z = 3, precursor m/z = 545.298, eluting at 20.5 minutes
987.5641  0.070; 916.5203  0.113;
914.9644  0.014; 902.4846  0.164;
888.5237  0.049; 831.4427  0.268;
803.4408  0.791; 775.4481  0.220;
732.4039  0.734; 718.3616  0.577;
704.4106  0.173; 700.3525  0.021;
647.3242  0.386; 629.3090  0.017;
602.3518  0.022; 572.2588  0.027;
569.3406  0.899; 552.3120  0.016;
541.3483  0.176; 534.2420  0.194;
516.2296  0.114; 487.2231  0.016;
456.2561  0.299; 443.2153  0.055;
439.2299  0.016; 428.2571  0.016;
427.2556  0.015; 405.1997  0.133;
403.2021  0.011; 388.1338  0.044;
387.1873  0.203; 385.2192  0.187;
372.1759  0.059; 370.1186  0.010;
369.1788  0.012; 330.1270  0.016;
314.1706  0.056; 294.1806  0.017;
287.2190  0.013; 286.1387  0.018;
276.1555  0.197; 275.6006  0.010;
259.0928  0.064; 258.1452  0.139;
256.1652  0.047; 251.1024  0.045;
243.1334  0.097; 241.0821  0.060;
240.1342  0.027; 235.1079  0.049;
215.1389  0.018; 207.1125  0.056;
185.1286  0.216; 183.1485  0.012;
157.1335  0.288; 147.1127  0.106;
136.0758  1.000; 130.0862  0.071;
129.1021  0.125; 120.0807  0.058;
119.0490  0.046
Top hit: RLDALYALALEEEK, probability 0.99
Elemental formula: C73H120N18O24; Calculated monoisotopic mass: 1632.8723 Da; Neutral mass: 1632.872 Da; Order taken from the database: R1-D3
Explained peaks: 136.0758 (imm Y) | 569.3406 (b5+) | 803.4408 (b7+) | 732.4039 (b6+) | 718.3616 (y6+) | 647.3242 (y5+) | 456.2561 (b4+) | 157.1335 (AL-CO internal) | 831.4427 (y7+) | 775.4481 (a7+) | 185.1286 (AL internal) | 387.1873 (y3-H2O+) | 276.1555 (y2+) | 534.2420 (y4+) | 385.2192 (b3+) | 541.3483 (a5+) | 704.4106 (a6+) | 902.4846 (y8+) | 258.1452 (y2-H2O+) | 405.1997 (y3+) | 129.1021 (y1-H2O+) | 516.2296 (y4-H2O+) | 916.5203 (b8+) | 147.1127 (y1+) | 243.1334 (LE internal) | 130.0862 (y1-NH3+) | 987.5641 (b9+) | 259.0928 (EE internal) | 241.0821 (EE-H2O internal) | 372.1759 (LEE internal) | 207.1125 (YA-CO internal) | 314.1706 (ALE internal) | 443.2153 (ALEE internal) | 235.1079 (YA internal) | 888.5237 (a8+) | 256.1652 (ALA internal) | 388.1338 (EEE internal) | 700.3525 (y6-H2O+) | 215.1389 (LE-CO internal) | 629.3090 (y5-H2O+) | 552.3120 (b5-NH3+) | 439.2299 (b4-NH3+) | 427.2556 (LALE internal)

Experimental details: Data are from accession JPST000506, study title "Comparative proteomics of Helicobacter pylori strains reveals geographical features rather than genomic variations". The sample: organism: Helicobacter pylori. Digestion enzyme: trypsin.